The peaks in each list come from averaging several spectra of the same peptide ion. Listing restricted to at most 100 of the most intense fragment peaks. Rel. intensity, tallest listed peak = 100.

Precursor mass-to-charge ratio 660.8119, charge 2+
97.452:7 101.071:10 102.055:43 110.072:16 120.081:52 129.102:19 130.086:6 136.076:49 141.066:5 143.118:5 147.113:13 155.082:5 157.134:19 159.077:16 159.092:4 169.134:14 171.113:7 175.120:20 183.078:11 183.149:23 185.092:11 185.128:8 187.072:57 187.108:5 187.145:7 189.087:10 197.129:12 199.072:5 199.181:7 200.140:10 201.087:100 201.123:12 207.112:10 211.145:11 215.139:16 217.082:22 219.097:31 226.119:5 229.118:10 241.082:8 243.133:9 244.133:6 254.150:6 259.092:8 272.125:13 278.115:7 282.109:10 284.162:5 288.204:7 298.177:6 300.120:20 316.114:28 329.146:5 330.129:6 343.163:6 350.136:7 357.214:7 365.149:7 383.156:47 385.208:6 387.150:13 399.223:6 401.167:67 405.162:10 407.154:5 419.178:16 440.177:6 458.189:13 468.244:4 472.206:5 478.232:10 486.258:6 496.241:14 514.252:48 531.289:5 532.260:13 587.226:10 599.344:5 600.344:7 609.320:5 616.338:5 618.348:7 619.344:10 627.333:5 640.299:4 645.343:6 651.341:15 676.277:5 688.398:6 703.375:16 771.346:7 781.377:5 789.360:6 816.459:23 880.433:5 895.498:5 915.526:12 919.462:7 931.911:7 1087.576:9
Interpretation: DTTTIIDGVGEEA
Certainty: secure, 99%
Not ruled out: none found
Modified residues: none
Order not fixed by the main ion series: D1-T2, D7-V9, G10-E11, E12-A13
Ions assigned:
- 219.097: y2+
- 405.162: y4+
- 676.277: y7+
- 789.360: y8+
- 217.082: b2+
- 419.178: b4+
- 532.260: b5+
- 645.343: b6+
- 201.087: y2-H2O+
- 330.129: y3-H2O+
- 387.150: y4-H2O+
- 771.346: y8-H2O+
- 199.072: b2-H2O+
- 300.120: b3-H2O+
- 401.167: b4-H2O+
- 514.252: b5-H2O+
- 627.333: b6-H2O+
- 189.087: a2+
- 272.125: int. DGV
- 316.114: int. GEE
- 329.146: int. DGVG
- 343.163: int. GVGE
- 385.208: int. IDGV
- 399.223: int. IIDG
- 102.055: imm E

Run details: Species: Escherichia coli. Note that fragmentation was by HCD.